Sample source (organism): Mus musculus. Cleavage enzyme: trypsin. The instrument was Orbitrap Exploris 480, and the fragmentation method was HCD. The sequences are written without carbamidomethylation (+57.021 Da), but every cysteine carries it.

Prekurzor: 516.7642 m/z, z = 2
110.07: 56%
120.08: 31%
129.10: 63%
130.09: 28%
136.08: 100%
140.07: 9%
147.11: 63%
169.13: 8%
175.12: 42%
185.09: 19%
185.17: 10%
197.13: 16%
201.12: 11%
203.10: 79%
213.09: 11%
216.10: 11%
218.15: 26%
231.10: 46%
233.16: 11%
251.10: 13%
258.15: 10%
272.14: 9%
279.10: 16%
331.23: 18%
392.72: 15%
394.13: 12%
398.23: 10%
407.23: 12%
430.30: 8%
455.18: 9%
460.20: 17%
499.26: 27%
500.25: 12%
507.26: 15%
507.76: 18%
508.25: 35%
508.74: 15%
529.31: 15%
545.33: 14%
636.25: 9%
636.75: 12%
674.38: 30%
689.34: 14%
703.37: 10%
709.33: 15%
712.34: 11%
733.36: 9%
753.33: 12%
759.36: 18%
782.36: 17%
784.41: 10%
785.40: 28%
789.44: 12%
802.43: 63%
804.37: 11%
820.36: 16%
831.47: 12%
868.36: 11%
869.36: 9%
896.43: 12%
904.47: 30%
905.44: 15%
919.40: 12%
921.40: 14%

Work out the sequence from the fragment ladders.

From precursor m/z 516.7642 and charge 2+, the neutral mass comes to 1031.514 Da.

y series, C-terminal residue first, counted from water plus a proton (19.018):
y1 147.11: +128.09 = K
y2 218.15: +71.04 = A
y3 331.23: +113.08 = L/I
y4 430.30: +99.07 = V
y5 545.33: +115.03 = D
y6 674.38: +129.05 = E
y7 802.43: +128.05 = Q
Delta mass, final y ion to intact peptide (MH+): 230.09 = a gap that fits E + T, or M + V (order open)

These steps get as far as (230.09 Da)QEDVLAK, leaving the gaps open. Leu and Ile weigh the same, so both are written L.

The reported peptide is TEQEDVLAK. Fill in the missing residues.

230.09 = TE (calculated 230.090)
The whole peptide comes to 1031.514 Da, against 1031.514 measured.

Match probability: 0.99
What each peak is: 129.10 is y1-H2O+, 130.09 is y1-NH3+, 147.11 is y1+, 201.12 is y2-NH3+, 203.10 is a2+, 213.09 is b2-H2O+, 218.15 is y2+, 231.10 is b2+, 331.23 is y3+, 392.72 is y7-H2O++, 430.30 is y4+, 507.76 is p-H2O++, 508.25 is p-NH3++, 545.33 is y5+, 674.38 is y6+, 784.41 is y7-H2O+, 785.40 is y7-NH3+, 802.43 is y7+